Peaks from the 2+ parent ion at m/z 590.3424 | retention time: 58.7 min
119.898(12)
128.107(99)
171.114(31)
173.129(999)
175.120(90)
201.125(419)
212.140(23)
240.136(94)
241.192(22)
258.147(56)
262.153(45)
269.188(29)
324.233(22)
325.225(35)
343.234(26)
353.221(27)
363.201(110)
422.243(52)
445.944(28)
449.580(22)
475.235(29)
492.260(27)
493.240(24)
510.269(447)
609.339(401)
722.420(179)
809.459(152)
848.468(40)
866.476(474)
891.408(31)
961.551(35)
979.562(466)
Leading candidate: SILGSLVFTSR 0.99
Modifications: none
Chemical formula: C53H90N14O16
Calculated monoisotopic mass: 1178.6659 Da
Intensity explained: 91%
Backbone bonds with an ion: 9 of 10
Protein: GTPase IMAP family member 8 (GIMAP8, Q8ND71)
Position in protein: 457-467
Protein's organism: Homo sapiens
Precursor neutral mass: 1178.670 Da
What each peak is:
175.120,y1
262.153,y2
363.201,y3
510.269,y4
609.339,y5
722.420,y6
809.459,y7
866.476,y8
979.562,y9
201.125,b2
492.260,y4-H2O
493.240,y4-NH3
848.468,y8-H2O
961.551,y9-H2O
353.221,b4-H2O
173.129,a2
171.114,internal LG
240.136,internal LGS-H2O
258.147,internal LGS

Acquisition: Organism: Homo sapiens. These are HCD spectra.